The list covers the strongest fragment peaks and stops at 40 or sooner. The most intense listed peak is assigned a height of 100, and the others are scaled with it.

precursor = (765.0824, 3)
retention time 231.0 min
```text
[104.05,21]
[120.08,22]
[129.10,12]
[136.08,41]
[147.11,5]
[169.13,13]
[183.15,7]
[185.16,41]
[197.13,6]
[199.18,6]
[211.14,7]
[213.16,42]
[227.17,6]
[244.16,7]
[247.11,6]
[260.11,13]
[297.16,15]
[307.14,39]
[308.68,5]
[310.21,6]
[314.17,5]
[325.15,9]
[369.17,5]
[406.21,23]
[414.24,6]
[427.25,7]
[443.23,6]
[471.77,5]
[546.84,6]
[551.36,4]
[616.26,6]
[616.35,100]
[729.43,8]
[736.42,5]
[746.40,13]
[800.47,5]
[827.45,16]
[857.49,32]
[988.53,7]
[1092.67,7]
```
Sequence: VLVDVATFPVYTMGAIPIVC[+57.0215]K
Probability: 0.99
Modifications: carbamidomethylation on C20 | Molecular formula: C107H173N23O28S2 | Calculated monoisotopic mass: 2292.2262 Da | Bond coverage: 10 of 20 | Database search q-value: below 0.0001
Peak annotations:
```text
[104.05,21] M immonium
[120.08,22] F immonium
[129.10,12] y1-18
[136.08,41] Y immonium
[147.11,5] y1
[169.13,13] internal PV-28
[183.15,7] internal IP-28
[185.16,41] a2
[197.13,6] internal PV
[199.18,6] ?
[211.14,7] internal IP
[213.16,42] b2
[227.17,6] ?
[244.16,7] ?
[247.11,6] ?
[260.11,13] internal VC[+57.0215]
[297.16,15] ?
[307.14,39] y2
[308.68,5] y5(2+)
[310.21,6] internal PIV
[314.17,5] internal VDV
[325.15,9] ?
[369.17,5] ?
[406.21,23] y3
[414.24,6] ?
[427.25,7] b4
[443.23,6] ?
[471.77,5] ?
[546.84,6] ?
[551.36,4] ?
[616.26,6] ?
[616.35,100] y5
[729.43,8] y6
[736.42,5] ?
[746.40,13] ?
[800.47,5] y7
[827.45,16] b8-18
[857.49,32] y8
[988.53,7] y9
[1092.67,7] ?
```

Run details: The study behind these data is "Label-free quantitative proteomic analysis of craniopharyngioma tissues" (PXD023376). Species: Homo sapiens. The sample: material: tumor tissue; clinical group: papillary craniopharyngioma. The protease used was trypsin. Mass spectrometer: Q Exactive Plus. Fragmentation method: HCD.